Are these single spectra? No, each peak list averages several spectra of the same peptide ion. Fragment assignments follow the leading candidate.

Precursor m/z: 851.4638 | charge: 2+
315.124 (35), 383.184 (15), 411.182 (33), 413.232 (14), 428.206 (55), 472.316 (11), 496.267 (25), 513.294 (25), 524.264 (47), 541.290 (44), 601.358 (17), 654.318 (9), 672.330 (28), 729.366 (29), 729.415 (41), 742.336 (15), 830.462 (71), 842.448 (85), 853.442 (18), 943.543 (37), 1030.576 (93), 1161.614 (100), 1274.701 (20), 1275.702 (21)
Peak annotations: 472.316 = y4 | 601.358 = y5 +E | 729.415 = y6 +Q | 830.462 = y7 +T | 943.543 = y8 +L | 1030.576 = y9 +S | 1161.614 = y10 +M | 1274.701 = y11 +I | 315.124 = b3 +QGE | 428.206 = b4 +L | 541.290 = b5 +I | 672.330 = b6 +M | 411.182 = b4-NH3 | 524.264 = b5-NH3 | 654.318 = b6-H2O | 742.336 = b7-NH3 | 513.294 = a5 | 842.448 = parent-H2O++ | 413.232 = internal-GELI | 1275.702 = y11 M+1
Peptide: QGELIMSLTQEALIR
Confidence: confident, 99%
Molecular formula: C73H128N20O24S
Theoretical neutral mass: 1700.9131 Da
Bonds covered: 9 of 14
Order not fixed by the main ion series: Q1-E3, A12-R15

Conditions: Source species: Zea mays. The method of fragmentation was CID.